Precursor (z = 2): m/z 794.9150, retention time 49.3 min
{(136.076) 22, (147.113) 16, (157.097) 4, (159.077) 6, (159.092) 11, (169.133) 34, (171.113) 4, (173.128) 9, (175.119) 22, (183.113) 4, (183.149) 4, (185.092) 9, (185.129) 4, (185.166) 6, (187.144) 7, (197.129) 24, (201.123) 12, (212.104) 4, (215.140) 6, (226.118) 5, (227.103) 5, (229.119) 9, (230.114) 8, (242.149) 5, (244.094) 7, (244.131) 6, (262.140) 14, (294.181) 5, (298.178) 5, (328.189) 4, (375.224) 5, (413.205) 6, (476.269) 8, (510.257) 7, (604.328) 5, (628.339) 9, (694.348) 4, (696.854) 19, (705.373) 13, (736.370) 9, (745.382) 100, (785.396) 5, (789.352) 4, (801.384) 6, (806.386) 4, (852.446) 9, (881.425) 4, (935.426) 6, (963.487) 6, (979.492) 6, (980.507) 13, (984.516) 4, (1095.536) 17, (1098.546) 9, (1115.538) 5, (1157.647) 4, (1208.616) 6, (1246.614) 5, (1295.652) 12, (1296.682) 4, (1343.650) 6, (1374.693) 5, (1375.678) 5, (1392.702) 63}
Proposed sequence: VPPSIN[+0.9840]QFTQTLDK
Assignment confidence: very strong
Mods: deamidation on N6; Formula: C71H113N17O24; Share of listed intensity explained: 72%; Backbone bonds with an ion: 13 of 13; Stretches of unproven order: none
Labelled peaks: y1 147.113; PS-CO internal 157.097; a2 169.133; SI-CO internal 173.128; SI-H2O internal 183.113; PS internal 185.092; TL-CO internal 187.144; b2 197.129; SI internal 201.123; TQ-H2O internal 212.104; TL internal 215.140; IN[+0.9840] internal 229.119; TQ internal 230.114; N[+0.9840]Q internal 244.094; y2-H2O 244.131; y2 262.140; b3 294.181; PSI internal 298.178; y3 375.224; PSIN[+0.9840] internal 413.205; y4 476.269; PPSIN[+0.9840] internal 510.257; y5 604.328; y12²⁺ 696.854; y6 705.373; y13-H2O²⁺ 736.370; y13²⁺ 745.382; y7 852.446; y8-NH3 963.487; y8 980.507; y9 1095.536; y10 1208.616; y11 1295.652; y12-H2O 1374.693; y12-NH3 1375.678; y12 1392.702

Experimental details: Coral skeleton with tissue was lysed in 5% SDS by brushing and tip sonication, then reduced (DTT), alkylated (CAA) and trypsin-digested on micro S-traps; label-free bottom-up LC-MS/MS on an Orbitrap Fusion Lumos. Recorded for this sample: organism: Pseudodiploria clivosa; material: coral nubbin (tissue with skeleton). Digestion: trypsin. Spectra were acquired on Orbitrap Fusion Lumos.